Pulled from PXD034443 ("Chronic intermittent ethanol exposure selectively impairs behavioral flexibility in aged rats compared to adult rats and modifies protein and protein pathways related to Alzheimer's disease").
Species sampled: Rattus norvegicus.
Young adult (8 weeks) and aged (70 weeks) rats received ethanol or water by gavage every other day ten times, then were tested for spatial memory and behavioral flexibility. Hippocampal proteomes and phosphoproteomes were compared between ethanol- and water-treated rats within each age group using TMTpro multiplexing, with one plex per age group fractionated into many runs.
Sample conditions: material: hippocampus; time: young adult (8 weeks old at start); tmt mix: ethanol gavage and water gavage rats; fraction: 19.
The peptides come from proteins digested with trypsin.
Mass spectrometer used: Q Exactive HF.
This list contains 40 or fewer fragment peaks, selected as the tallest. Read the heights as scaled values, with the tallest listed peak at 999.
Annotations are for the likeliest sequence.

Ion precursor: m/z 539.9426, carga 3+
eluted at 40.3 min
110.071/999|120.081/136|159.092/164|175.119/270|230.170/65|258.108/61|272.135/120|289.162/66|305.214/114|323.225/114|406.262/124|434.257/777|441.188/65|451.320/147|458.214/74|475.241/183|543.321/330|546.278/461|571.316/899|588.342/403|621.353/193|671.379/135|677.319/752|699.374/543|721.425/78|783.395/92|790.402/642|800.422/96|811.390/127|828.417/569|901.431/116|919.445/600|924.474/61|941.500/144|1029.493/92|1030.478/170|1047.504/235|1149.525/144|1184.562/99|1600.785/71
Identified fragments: 175.119 [y1], 289.162 [y2], 475.241 [y3], 546.278 [y4], 677.319 [y5], 790.402 [y6], 919.445 [y7], 1047.504 [y8], 1184.562 [y9], 434.257 [b1], 571.316 [b2], 699.374 [b3], 828.417 [b4], 941.500 [b5], 272.135 [y2-NH3], 458.214 [y3-NH3], 901.431 [y7-H2O], 1029.493 [y8-H2O], 1030.478 [y8-NH3], 811.390 [b4-NH3], 924.474 [b5-NH3], 406.262 [a1], 543.321 [a2], 671.379 [a3], 800.422 [a4], 258.108 [internal QE], 110.071 [imm H], 159.092 [imm W], 305.214 [cleaved tag]
Top hit: [TMTpro]-EHQELMAWNR - 99%
Theoretical neutral mass: 1616.8054 Da
Mass error: +0.4 ppm
Backbone bonds with an ion: 9 of 9
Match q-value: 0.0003
Neutral mass: 1616.806 Da